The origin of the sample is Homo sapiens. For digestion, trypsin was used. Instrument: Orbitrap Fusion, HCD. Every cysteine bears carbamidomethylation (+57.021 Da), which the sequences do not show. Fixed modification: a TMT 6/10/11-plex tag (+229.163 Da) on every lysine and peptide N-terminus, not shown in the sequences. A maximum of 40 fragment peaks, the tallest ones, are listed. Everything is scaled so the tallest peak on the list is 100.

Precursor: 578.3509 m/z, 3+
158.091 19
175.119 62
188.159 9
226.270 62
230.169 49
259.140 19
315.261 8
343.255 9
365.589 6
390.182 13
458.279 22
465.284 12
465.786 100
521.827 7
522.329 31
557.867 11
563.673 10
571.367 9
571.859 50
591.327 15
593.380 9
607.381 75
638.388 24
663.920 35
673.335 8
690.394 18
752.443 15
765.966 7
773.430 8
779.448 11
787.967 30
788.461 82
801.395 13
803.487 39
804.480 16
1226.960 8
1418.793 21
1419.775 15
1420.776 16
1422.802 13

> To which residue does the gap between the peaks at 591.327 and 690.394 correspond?
Gap 99.067: valine (V), residue mass 99.068.

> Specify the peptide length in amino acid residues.
11 amino acid residues.

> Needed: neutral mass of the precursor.
The m/z less the proton mass (1.00728), all multiplied by 3, is 1732.031 Da.

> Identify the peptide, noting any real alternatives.
LDKDIVALMTR - high, 99%

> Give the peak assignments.
175.119: y1+
591.327: y5+
690.394: y6+
803.487: y7+
638.388: y9++
343.255: b1+
458.279: b2+
465.786: b4++
522.329: b5++
571.859: b6++
607.381: b7++
663.920: b8++
158.091: y1-NH3+
259.140: y2-NH3+
390.182: y3-NH3+
315.261: a1+
230.169: intact tag

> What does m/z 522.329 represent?
The annotation at m/z 522.329 is b5++, which stands for the first 5 residues (LDKDI), charge 2+.

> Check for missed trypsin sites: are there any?
Total missed: 1 (after K3).

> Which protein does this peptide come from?
DNA topoisomerase 2-beta (TOP2B, Q02880), residues 252 to 262.